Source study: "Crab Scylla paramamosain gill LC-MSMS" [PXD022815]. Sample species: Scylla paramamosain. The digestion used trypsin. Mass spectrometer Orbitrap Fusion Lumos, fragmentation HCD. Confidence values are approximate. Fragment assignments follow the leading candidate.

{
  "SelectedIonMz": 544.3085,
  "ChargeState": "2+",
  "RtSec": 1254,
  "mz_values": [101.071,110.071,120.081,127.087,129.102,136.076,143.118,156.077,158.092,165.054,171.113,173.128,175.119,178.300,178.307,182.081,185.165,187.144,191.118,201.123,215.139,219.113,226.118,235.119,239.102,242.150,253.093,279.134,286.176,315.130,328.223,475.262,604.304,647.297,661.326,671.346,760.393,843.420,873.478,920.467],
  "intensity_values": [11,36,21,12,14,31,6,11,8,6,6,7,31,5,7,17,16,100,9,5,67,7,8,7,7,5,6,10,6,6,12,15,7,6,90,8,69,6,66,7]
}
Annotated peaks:
| m/z | ion |
|---|---|
| 101.07 | Imm-Q |
| 158.09 | y1-17 |
| 175.12 | y1 |
| 187.14 | a2 |
| 215.14 | b2 |
| 315.13 | int GEQ |
| 328.22 | b3 |
| 475.26 | y4 |
| 604.30 | y5 |
| 661.33 | y6 |
| 760.39 | y7 |
| 873.48 | y8 |
Plausible peptides:
1. TLLVGEQATR, probability 99%
Calculated monoisotopic mass: 1086.6033 Da
Bonds covered: 6 of 9